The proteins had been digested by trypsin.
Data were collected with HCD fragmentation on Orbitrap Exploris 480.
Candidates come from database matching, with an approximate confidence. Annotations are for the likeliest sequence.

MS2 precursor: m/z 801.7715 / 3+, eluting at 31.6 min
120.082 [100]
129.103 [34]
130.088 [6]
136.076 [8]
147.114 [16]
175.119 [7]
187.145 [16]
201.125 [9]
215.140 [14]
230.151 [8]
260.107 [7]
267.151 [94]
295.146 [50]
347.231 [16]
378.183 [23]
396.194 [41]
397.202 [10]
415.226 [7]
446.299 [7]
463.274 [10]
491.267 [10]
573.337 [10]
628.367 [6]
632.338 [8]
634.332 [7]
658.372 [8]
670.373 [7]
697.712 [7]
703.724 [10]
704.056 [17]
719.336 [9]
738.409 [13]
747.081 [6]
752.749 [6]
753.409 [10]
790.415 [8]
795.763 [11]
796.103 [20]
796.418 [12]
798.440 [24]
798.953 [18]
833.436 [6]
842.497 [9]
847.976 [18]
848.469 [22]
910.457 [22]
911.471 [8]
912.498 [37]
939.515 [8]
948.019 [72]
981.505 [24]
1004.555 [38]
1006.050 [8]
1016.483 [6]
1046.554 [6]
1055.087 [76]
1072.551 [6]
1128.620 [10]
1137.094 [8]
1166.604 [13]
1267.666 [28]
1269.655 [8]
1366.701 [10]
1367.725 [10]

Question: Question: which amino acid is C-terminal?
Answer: Lysine, K.

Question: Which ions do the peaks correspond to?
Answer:
120.082: imm F
129.103: y1-18
130.088: y1-17
136.076: imm Y
147.114: y1
201.125: internal VT
215.140: y4-17^2+
230.151: internal TK
267.151: a2
295.146: b2
347.231: y3
378.183: b3-18
396.194: b3
446.299: y4
491.267: b4-18
634.332: y12^2+
703.724: y20^3+
704.056: y20^3+ iso1
738.409: y6
752.749: y21^3+
790.415: b7-18
795.763: parent-18^3+
796.103: parent-17^3+
798.440: y15^2+
833.436: b16^2+
847.976: y16^2+
910.457: y8
912.498: y17^2+
939.515: y18-17^2+
948.019: y18^2+
981.505: y9
1004.555: y19^2+
1046.554: y20-17^2+
1055.087: y20^2+
1128.620: y21^2+
1166.604: y11
1267.666: y12

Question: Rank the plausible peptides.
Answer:
1. FFTLAEVTKVTGKAGDYEVTVK [99%]